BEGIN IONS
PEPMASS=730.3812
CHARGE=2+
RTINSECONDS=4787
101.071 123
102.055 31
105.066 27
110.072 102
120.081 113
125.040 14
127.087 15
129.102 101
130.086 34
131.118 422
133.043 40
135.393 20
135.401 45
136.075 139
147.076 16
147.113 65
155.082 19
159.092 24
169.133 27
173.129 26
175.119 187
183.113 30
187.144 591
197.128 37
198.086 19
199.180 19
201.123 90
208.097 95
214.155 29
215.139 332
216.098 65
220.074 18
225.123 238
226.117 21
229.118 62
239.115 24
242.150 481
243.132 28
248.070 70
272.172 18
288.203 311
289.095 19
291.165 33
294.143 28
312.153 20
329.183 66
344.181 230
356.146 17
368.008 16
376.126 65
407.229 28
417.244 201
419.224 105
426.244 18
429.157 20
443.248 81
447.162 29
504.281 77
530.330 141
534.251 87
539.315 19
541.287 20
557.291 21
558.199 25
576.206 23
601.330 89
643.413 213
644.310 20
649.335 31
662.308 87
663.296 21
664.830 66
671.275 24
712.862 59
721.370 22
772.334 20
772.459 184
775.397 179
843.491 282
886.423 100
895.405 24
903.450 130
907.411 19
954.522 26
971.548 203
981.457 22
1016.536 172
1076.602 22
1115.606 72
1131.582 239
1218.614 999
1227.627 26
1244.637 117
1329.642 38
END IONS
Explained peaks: 175.119 = y1 +R | 288.203 = y2 +L | 417.244 = y3 +E | 530.330 = y4 +I | 643.413 = y5 +I | 772.459 = y6 +E | 843.491 = y7 +A | 971.548 = y8 +Q | 1131.582 = y9 +C(+57.02) | 1218.614 = y10 +S | 242.150 = b2 +LQ | 329.183 = b3 +S | 954.522 = y8-NH3 | 557.291 = y9-H2O^2+ | 1329.642 = y11-NH3 | 664.830 = y11-H2O^2+ | 225.123 = b2-NH3 | 312.153 = b3-NH3 | 671.275 = b6-NH3 | 214.155 = a2 | 721.370 = p-H2O^2+ | 198.086 = int QS-H2O | 215.139 = int EI-CO | 216.098 = int QS | 220.074 = int SC(+57.02)-CO | 243.132 = int EI | 248.070 = int SC(+57.02) | 289.095 = int C(+57.02)Q | 376.126 = int QSC(+57.02) | 447.162 = int SC(+57.02)QA | 101.071 = imm Q | 102.055 = imm E | 133.043 = imm C(cam)
Ranking:
#1 LQSC(+57.02)QAEIIELR - 0.99
Modified residues: carbamidomethylation on C4 | Molecular formula: C61H106N18O21S | Calculated monoisotopic mass: 1458.7501 Da | Precursor mass error: -1.5 ppm | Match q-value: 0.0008 | Neutral mass: 1458.748 Da | Termini: one end was not made by the enzyme | Order taken from the database: L1-Q2

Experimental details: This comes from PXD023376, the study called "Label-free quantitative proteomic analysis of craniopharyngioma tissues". The specimen is from Homo sapiens. Sample details: material: tumor tissue; clinical group: adamantinomatous craniopharyngioma. Proteins were subjected to digestion with trypsin. These are HCD spectra acquired on Q Exactive Plus.